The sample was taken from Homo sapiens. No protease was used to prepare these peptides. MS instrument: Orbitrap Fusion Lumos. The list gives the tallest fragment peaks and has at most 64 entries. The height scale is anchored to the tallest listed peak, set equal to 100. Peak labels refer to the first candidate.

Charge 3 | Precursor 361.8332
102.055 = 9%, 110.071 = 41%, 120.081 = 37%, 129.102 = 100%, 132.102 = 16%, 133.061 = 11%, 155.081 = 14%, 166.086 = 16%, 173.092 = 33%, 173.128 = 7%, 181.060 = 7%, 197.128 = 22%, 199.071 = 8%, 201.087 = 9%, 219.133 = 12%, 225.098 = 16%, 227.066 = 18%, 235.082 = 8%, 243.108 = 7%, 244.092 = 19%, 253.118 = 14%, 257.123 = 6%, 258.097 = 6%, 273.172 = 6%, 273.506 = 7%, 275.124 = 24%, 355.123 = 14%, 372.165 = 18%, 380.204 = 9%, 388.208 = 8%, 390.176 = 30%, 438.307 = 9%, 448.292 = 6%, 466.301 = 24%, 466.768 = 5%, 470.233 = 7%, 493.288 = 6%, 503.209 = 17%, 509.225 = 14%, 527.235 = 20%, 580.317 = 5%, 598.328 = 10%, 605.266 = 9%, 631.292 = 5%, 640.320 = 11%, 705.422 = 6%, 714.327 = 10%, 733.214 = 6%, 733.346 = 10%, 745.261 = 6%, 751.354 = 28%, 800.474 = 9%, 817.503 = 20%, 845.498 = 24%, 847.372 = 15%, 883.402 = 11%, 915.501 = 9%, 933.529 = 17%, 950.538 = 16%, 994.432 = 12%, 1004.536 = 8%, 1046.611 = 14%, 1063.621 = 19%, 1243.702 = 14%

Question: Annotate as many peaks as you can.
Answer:
110.071,imm. H
120.081,imm. F
173.092,a2
390.176,y3
751.354,y6-NH3
527.235,y4
372.165,y3-H2O
166.086,y1
253.118,y2
509.225,y4-H2O
994.432,y8-H2O
640.320,y5
883.402,y7
201.087,b2
102.055,imm. E
388.208,int(LHH)

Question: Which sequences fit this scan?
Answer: AEDQLHHSF (confident, 99%)

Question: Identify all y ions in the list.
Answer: y1, y2, y3, y4, y5 and y7.